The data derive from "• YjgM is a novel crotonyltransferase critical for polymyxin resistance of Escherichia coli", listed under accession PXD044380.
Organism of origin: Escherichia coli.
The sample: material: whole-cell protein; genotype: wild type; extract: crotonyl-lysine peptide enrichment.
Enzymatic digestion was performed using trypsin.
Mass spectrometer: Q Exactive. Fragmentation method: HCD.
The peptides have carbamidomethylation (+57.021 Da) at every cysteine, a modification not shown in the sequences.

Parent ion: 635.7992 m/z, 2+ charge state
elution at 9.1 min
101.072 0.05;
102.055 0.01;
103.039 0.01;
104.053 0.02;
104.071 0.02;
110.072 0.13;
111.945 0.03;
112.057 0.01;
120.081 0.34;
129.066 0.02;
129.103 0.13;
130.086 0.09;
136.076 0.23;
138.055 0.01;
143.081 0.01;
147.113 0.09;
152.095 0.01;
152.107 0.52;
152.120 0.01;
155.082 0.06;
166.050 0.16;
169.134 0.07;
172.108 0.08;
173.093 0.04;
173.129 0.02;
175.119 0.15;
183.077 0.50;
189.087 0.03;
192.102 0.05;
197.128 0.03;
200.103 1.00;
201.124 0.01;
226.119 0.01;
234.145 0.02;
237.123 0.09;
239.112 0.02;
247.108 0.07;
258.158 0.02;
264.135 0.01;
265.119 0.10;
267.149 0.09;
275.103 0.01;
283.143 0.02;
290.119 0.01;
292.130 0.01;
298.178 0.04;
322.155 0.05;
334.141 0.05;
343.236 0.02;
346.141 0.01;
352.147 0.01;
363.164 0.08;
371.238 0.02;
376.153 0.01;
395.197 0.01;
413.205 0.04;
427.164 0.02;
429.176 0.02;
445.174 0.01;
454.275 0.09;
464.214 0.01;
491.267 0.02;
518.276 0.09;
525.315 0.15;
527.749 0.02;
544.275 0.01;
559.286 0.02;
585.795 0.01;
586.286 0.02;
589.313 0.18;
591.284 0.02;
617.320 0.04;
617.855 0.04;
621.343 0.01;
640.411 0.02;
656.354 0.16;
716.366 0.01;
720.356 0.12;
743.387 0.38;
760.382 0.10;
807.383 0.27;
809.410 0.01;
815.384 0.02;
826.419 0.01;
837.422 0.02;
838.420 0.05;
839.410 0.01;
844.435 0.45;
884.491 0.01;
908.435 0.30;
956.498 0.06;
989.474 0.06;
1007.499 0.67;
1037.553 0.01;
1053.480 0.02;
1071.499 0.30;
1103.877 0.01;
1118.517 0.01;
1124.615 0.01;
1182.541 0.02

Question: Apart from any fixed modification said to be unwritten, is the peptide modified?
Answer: Yes. To be listed: crotonylation on K8 and oxidation on M9.

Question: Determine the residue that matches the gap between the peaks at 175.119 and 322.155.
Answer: Spacing 147.036 -> methionine (M) with oxidation, residue mass 147.035.

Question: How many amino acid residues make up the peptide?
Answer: It has 10 residues.

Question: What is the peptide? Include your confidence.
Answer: AQYTSMAK[Crotonyl]M[Oxidation]R
Certainty: 0.99

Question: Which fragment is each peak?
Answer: b2 = 200.103 | y8-64 = 1007.499 | b2-17 = 183.077 | y7-64 = 844.435 | y6-64 = 743.387 | y7 = 908.435 | y8 = 1071.499 | y6 = 807.383 | imm(Y) = 136.076 | y4 = 589.313 | y5-64 = 656.354 | y4-64 = 525.315 | y1 = 175.119 | y5 = 720.356 | y3 = 518.276 | y3-64 = 454.275 | b3 = 363.164 | a2 = 172.108 | imm(Q) = 101.072 | y2 = 322.155 | y2-64 = 258.158 | y8-18 = 1053.480 | imm(M) = 104.053 | b3-17 = 346.141 | internal SMA = 290.119 | b4 = 464.214

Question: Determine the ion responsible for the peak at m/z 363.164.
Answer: Ion: b3. m/z: 363.164. Corresponds to the first 3 residues (AQY), charge 1+.

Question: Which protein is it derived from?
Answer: Membrane protein insertase YidC (yidC, P65625), residues 375 to 384.